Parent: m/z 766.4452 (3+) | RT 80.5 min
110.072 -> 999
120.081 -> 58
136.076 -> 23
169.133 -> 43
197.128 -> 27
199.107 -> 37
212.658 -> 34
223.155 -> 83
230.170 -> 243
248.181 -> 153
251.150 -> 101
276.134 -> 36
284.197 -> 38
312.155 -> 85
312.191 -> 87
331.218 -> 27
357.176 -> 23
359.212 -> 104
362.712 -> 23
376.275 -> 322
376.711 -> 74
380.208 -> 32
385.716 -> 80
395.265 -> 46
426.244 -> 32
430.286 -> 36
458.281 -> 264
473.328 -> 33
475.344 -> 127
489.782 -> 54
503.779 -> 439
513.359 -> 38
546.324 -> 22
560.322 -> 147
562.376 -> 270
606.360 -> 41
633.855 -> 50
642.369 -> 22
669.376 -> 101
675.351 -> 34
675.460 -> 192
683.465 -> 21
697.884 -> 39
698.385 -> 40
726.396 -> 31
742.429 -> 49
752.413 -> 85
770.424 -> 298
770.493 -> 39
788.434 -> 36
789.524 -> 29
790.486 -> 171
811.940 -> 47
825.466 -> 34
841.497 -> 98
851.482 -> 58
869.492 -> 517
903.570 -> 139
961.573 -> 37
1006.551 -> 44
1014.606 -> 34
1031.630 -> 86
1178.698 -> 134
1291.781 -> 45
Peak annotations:
y(1) 376.275
y(2) 475.344
y(3) 562.376
y(4) 675.460
y(5) 790.486
y(6) 903.570
y(7) 1031.630
y(8) 1178.698
y(9) 1291.781
b(1) 359.212
b(2) 458.281
b(4) 669.376
b(5) 770.424
b(6) 869.492
b(7) 1006.551
b(7)++ 503.779
b(8)++ 560.322
b(9)++ 633.855
b(10)++ 697.884
b(12)++ 811.940
y(7)-NH3 1014.606
b(5)-H2O 752.413
b(6)-H2O 851.482
a(1) 331.218
a(2) 430.286
a(5) 742.429
a(6) 841.497
internal VP-CO 169.133
internal VP 197.128
internal HL-CO 223.155
internal HL 251.150
internal FQ 276.134
internal QLD 357.176
H immonium 110.072
F immonium 120.081
whole tag 230.170
b(10)++ 13C 698.385
Shortlist:
#1 (+229.16)-EVPNTVHLFQLDISVK(+229.16) (prob. 0.99)
Modified residues: a TMT 6/10/11-plex tag on the N-terminus and a TMT 6/10/11-plex tag on K16
Calculated monoisotopic mass: 2296.3197 Da
Share of listed intensity explained: 82%
Bond coverage: 14 of 15
Observed mass: 2296.314 Da
Order not fixed by the main ion series: P3-N4

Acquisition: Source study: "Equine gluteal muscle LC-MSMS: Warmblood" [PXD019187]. organism=Equus caballus. Sample conditions: strain: Warmblood; material: gluteus medius muscle; mixed groups: myofibrillar myopathy and control horses in one TMT10 set; extract: RIPA buffer protein extract, tryptic peptides. The proteins were cleaved with trypsin. The mass spectrometer used for acquisition was Q Exactive HF.